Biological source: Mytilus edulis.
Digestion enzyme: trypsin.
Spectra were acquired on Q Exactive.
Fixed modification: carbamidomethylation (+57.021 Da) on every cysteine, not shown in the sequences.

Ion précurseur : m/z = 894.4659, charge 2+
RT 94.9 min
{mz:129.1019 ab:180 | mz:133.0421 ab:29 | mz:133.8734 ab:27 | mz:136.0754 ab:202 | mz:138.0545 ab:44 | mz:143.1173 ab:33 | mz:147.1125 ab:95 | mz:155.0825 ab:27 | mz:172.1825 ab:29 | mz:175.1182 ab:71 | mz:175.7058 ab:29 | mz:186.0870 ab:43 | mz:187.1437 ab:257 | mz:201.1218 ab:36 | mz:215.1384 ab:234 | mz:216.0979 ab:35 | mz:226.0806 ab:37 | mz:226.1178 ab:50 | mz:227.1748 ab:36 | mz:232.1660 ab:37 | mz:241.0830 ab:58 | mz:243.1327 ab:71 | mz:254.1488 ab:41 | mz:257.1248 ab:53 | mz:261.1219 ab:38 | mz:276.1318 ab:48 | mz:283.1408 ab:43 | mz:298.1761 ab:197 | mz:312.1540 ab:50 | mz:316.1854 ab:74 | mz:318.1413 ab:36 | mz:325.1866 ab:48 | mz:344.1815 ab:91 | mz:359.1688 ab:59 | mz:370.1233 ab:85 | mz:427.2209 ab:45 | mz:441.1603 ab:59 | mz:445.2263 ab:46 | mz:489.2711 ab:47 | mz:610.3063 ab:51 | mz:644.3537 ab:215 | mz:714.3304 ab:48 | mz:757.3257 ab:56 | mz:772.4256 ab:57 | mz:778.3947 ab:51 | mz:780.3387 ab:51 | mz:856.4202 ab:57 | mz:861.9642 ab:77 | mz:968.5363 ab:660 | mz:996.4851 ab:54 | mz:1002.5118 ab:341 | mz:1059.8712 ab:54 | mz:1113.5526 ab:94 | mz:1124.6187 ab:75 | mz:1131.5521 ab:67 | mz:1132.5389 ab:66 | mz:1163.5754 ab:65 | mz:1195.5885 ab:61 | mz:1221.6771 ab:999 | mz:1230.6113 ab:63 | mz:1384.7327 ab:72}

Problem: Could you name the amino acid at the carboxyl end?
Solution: R, arginine.

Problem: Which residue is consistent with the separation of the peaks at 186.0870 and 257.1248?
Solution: The interval measures 71.0378 and matches alanine (A), residue mass 71.0371.

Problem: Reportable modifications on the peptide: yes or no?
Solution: No, there is none to report.

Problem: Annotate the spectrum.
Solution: 175.1182 y1 | 644.3537 y5 | 772.4256 y6 | 968.5363 y8 | 1124.6187 y10 | 1221.6771 y11 | 1384.7327 y12 | 186.0870 b2 | 257.1248 b3 | 155.0825 int. PG | 226.1178 int. QP | 254.1488 int. PGV | 261.1219 int. YP | 276.1318 int. GAF | 325.1866 int. PVQ | 133.0421 Imm-C(cam) | 136.0754 Imm-Y

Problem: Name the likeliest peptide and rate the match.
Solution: QGAFYPGVPVQPVCIR
P(correct): 98%
Another precursor seems to contribute: TITLEVEPSDTIENVK (2+), giving 147.1125 y1 | 215.1384 b2 | 316.1854 b3 | 1002.5118 y9 | 1131.5521 y10 | 1230.6113 y11